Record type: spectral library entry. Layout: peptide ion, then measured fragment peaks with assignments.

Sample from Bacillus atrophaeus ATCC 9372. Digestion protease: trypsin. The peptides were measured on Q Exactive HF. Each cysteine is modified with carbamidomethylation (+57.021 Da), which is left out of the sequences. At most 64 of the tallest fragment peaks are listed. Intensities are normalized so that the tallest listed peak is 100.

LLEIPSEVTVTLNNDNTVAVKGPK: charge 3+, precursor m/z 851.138
#1 (185.092,4%) int(PS)
#2 (185.164,5%)
#3 (197.128,10%) int(TL-H2O)
#4 (199.180,71%) a2
#5 (215.138,12%) int(TL)
#6 (227.175,88%) b2
#7 (243.133,17%) int(LE)
#8 (296.124,11%) int(PSE-H2O)
#9 (301.186,20%) y3
#10 (314.134,19%) int(PSE)
#11 (328.223,5%) a3
#12 (356.217,100%) b3
#13 (385.207,8%)
#14 (413.202,24%) int(PSEV)
#15 (429.281,16%) y4
#16 (441.306,9%) a4
#17 (469.302,7%) b4
#18 (492.227,7%)
#19 (496.239,17%)
#20 (514.250,12%) int(PSEVT)
#21 (528.351,6%) y5
#22 (595.307,16%)
#23 (599.387,13%) y6
#24 (613.317,8%) int(PSEVTV)
#25 (623.269,6%)
#26 (696.356,8%)
#27 (698.451,5%) y7
#28 (714.368,6%)
#29 (735.895,5%) y14++
#30 (736.356,11%)
#31 (785.920,4%)
#32 (799.484,4%)
#33 (809.447,6%)
#34 (827.439,4%) y16-NH3++
#35 (833.424,6%)
#36 (835.426,6%)
#37 (835.958,7%) y16++
#38 (836.451,8%)
#39 (885.484,6%) y17++
#40 (913.539,11%) y9
#41 (982.482,8%)
#42 (994.041,5%)
#43 (1000.491,5%)
#44 (1028.574,6%) y10
#45 (1033.046,7%) y20-H2O++
#46 (1033.539,12%) y20-NH3++
#47 (1042.053,70%) y20++
#48 (1098.594,7%) y21++
#49 (1101.557,5%)
#50 (1110.547,8%)
#51 (1142.611,13%) y11
#52 (1163.128,5%) y22++
#53 (1163.598,5%)
#54 (1238.601,5%)
#55 (1239.625,6%) y12-NH3
#56 (1256.656,30%) y12
#57 (1258.643,4%)
#58 (1369.743,21%) y13
#59 (1453.765,6%) y14-NH3
#60 (1454.727,4%)
#61 (1470.788,44%) y14
#62 (1569.854,13%) y15
#63 (1670.902,15%) y16
#64 (1672.927,5%)
Confidence in the match: confident

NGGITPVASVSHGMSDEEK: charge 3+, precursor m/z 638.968
#1 (147.112,23%) y1
#2 (158.614,16%)
#3 (169.132,25%) int(PV-CO)
#4 (170.902,20%)
#5 (171.113,18%) int(GI)
#6 (172.071,85%) b2
#7 (175.120,20%)
#8 (197.129,21%) int(PV)
#9 (229.092,100%) b3
#10 (240.134,21%)
#11 (246.154,22%)
#12 (258.142,23%) y2-H2O
#13 (268.165,26%) int(PVA)
#14 (314.182,33%)
#15 (387.185,27%) y3-H2O
#16 (408.354,20%)
#17 (409.145,21%)
#18 (443.220,20%) b5
#19 (472.589,18%)
#20 (491.564,27%)
#21 (527.328,24%)
#22 (552.156,21%)
#23 (584.312,82%)
#24 (606.327,23%)
#25 (628.333,57%)
#26 (688.309,28%) y13++
#27 (710.366,27%)
#28 (736.845,96%)
#29 (737.336,65%)
#30 (787.359,61%) y15++
#31 (788.334,22%)
#32 (795.322,40%) y7
#33 (1019.393,58%)
#34 (1276.543,35%) y12
#35 (1617.801,19%)
Confidence in the match: confident

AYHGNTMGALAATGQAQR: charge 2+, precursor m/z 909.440
#1 (157.893,12%)
#2 (195.088,16%) int(HG)
#3 (354.153,17%) b3-H2O
#4 (372.167,58%) b3
#5 (429.187,16%) b4
#6 (457.760,12%)
#7 (553.778,13%)
#8 (559.288,17%) y5
#9 (593.433,12%)
#10 (660.340,24%) y6
#11 (731.379,31%) y7
#12 (783.870,16%) y16-NH3++
#13 (792.386,95%) y16++
#14 (802.414,40%) y8
#15 (892.427,13%)
#16 (900.927,34%) precursor-NH3++
#17 (903.376,17%) b9
#18 (915.501,33%) y9
#19 (986.542,19%) y10
#20 (1016.438,12%)
#21 (1043.551,68%) y11
#22 (1174.589,48%) y12
#23 (1275.645,22%) y13
#24 (1276.632,20%)
#25 (1389.677,19%) y14
#26 (1390.688,23%) y14 isotope
#27 (1446.704,100%) y15
#28 (1447.684,41%)
Confidence in the match: confident

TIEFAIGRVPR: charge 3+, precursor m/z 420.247
#1 (95.579,2%)
#2 (101.071,9%)
#3 (112.087,2%) Imm-R-NH3
#4 (115.087,2%)
#5 (120.081,21%) Imm-F
#6 (122.437,2%)
#7 (124.764,2%)
#8 (129.102,5%)
#9 (130.086,2%)
#10 (131.081,10%)
#11 (142.123,5%)
#12 (143.117,4%)
#13 (147.112,2%)
#14 (149.009,3%)
#15 (149.023,24%)
#16 (157.014,2%)
#17 (167.033,2%)
#18 (171.139,3%)
#19 (175.118,9%) y1
#20 (185.080,3%)
#21 (187.144,83%) a2
#22 (191.118,2%)
#23 (215.139,12%) b2
#24 (217.133,2%)
#25 (243.133,2%) int(IE)
#26 (244.129,2%)
#27 (246.156,2%)
#28 (249.095,2%)
#29 (249.122,9%) int(EF-CO)
#30 (255.146,2%) y2-NH3
#31 (259.108,2%) int(EF-H2O)
#32 (259.151,2%)
#33 (265.301,2%)
#34 (272.172,4%) y2
#35 (276.152,2%)
#36 (277.118,4%) int(EF)
#37 (348.155,4%) int(EFA)
#38 (349.224,2%) y6++
#39 (350.829,2%)
#40 (371.239,3%) y3
#41 (384.740,4%) y7++
#42 (393.222,4%)
#43 (414.531,2%)
#44 (423.223,4%)
#45 (458.278,34%) y8++
#46 (508.252,4%)
#47 (509.241,2%)
#48 (513.795,16%) y9-H2O++
#49 (522.800,100%) y9++
#50 (536.311,4%)
#51 (567.336,11%) y5-NH3
#52 (579.343,7%) y10++
#53 (584.358,2%) y5
#54 (680.415,6%) y6-NH3
#55 (683.369,8%)
#56 (751.457,6%) y7-NH3
#57 (765.317,2%)
Confidence in the match: confident